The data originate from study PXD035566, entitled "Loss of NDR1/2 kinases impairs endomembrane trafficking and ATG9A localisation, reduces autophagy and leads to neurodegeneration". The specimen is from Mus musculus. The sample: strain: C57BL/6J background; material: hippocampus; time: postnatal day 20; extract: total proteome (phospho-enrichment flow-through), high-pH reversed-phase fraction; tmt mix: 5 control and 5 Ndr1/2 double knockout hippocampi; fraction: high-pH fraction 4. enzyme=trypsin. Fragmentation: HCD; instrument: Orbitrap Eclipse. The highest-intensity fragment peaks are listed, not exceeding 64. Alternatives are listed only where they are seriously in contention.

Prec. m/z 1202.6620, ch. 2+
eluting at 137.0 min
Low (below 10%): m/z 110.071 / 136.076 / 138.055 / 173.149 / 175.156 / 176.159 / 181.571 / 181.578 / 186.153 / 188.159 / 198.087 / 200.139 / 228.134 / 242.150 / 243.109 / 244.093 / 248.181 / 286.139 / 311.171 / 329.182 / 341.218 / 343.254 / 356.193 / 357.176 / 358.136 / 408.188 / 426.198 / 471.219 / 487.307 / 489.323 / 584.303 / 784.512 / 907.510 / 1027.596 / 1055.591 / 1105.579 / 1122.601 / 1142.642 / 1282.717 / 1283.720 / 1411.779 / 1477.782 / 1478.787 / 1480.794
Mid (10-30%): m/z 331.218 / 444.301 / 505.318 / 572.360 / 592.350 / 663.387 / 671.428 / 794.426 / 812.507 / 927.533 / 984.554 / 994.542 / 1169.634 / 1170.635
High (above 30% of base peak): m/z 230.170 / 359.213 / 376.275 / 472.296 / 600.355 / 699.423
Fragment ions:
y1 376.275
y2 505.318
y3 592.350
y4 663.387
y5 794.426
y6 907.510
y7 994.542
y8 1122.601
y12 1477.782
b1 359.213
b2 472.296
b3 600.355
b4 699.423
b5 812.507
b6 927.533
b7 984.554
b8 1055.591
b9 1169.634
b10 1282.717
y2-H2O 487.307
y8-NH3 1105.579
b12-NH3 1480.794
a1 331.218
a2 444.301
a3 572.360
a4 671.428
a5 784.512
a8 1027.596
int(QV-CO) 200.139
int(QV) 228.134
int(LQ) 242.150
int(GAN) 243.109
int(DGA) 244.093
int(LDG) 286.139
int(IQS-H2O) 311.171
int(IQS) 329.182
int(LQV) 341.218
int(NIQ) 356.193
int(LDGA) 357.176
int(DGAN) 358.136
whole tag 230.170
b9 iso1 1170.635
b10 iso1 1283.720
y12 iso1 1478.787
Peptide call: [+229.1629]-ELQVLDGANIQSIMASEK[+229.1629] (prob. 99%)
Precursor error: +0.4 ppm
Bond coverage: 17 of 17
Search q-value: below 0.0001
Source protein: Exocyst complex component 1 (Exoc1, Q8R3S6)
Observed mass: 2403.309 Da